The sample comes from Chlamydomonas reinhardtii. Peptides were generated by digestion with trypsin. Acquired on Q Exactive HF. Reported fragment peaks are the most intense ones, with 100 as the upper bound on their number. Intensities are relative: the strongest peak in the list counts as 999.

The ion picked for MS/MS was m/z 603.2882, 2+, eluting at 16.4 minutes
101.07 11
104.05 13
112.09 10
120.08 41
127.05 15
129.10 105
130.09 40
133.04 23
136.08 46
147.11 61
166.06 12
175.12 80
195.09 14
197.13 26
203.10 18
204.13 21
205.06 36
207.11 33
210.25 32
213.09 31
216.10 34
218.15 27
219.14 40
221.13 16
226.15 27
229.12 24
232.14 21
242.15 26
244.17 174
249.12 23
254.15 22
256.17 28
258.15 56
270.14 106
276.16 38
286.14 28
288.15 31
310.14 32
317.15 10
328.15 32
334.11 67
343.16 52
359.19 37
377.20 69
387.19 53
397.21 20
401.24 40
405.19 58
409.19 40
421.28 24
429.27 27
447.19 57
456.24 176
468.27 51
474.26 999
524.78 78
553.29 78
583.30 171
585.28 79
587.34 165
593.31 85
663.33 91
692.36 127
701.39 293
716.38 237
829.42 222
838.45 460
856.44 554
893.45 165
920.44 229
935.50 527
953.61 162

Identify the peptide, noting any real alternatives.
GDLGM[Oxidation]EIPTEK 99%

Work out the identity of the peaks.
147.11 (y1), 276.16 (y2), 377.20 (y3), 474.26 (y4), 587.34 (y5), 716.38 (y6), 920.44 (y8), 343.16 (b4), 129.10 (y1-H2O), 130.09 (y1-NH3), 359.19 (y3-H2O), 456.24 (y4-H2O), 856.44 (y8-CH4SO), 258.15 (a3), 310.14 (int. PTE-H2O), 328.15 (int. PTE), 334.11 (int. GM[Oxidation]E), 447.19 (int. LGM[Oxidation]E), 104.05 (imm(M))

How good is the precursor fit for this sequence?
From the calculated m/z, 603.2896, an error of -2.2 ppm follows.

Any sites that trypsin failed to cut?
The peptide contains none.